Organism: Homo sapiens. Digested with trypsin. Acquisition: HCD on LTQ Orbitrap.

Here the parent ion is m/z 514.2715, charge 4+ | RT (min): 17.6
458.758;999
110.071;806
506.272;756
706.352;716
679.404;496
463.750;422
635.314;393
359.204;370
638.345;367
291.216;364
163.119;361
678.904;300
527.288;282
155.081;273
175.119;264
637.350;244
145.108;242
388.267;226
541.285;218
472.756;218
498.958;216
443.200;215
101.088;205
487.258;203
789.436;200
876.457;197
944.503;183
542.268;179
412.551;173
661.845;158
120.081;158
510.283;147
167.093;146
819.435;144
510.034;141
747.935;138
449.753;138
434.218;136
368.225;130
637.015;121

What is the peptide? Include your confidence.
[+144.1021]-K[+144.1021]ESSSHHPGIAEFPSR [firm, 99%]

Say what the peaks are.
175.119 -> y(1) | 359.204 -> y(3) | 506.272 -> y(4) | 635.314 -> y(5) | 706.352 -> y(6) | 819.435 -> y(7) | 876.457 -> y(8) | 487.258 -> y(9)²⁺ | 944.503 -> b(6) | 472.756 -> b(6)²⁺ | 541.285 -> b(7)²⁺ | 412.551 -> b(9)³⁺ | 789.436 -> b(5)-H2O | 463.750 -> b(6)-H2O²⁺ | 155.081 -> int. PG | 110.071 -> imm. H | 120.081 -> imm. F | 145.108 -> tag ion